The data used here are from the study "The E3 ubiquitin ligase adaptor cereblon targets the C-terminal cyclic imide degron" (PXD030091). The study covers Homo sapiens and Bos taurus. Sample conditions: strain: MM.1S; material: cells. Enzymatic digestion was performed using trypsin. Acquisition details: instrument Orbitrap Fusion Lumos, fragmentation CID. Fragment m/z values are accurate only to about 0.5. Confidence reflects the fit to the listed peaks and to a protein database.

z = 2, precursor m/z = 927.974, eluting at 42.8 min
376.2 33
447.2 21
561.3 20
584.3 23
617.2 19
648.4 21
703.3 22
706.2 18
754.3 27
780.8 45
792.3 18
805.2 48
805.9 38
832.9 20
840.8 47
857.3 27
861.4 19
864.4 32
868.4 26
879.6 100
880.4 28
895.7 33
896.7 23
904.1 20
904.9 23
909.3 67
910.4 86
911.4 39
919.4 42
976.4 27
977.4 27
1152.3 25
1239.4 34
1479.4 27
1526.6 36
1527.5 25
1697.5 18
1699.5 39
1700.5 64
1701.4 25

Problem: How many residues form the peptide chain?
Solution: It has 15 residues.

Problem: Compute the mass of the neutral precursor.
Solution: 1853.933 Da. Working: subtract the proton mass 1.00728 from the m/z, then multiply by 2.

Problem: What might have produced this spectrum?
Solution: [TMT6plex]-VGTESGSESGSSNAK[TMT6plex]
Probability correct: 0.99
Next best: none

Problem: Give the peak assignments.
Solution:
376.2	y1+
447.2	y2+
561.3	y3+
648.4	y4+
792.3	y6+
879.6	y7+
1152.3	y10+
1239.4	y11+
1526.6	y14+
703.3	b5+
976.4	b8+
1479.4	b14+
861.4	y7-H2O+
1527.5	y14+ M+1

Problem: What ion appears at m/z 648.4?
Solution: It is y4+ at m/z 648.4: the last 4 residues (SNAK), charge 1+.

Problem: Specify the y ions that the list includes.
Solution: y1, y2, y3, y4, y6, y7, y10, y11 and y14.

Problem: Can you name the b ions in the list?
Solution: b5, b8 and b14.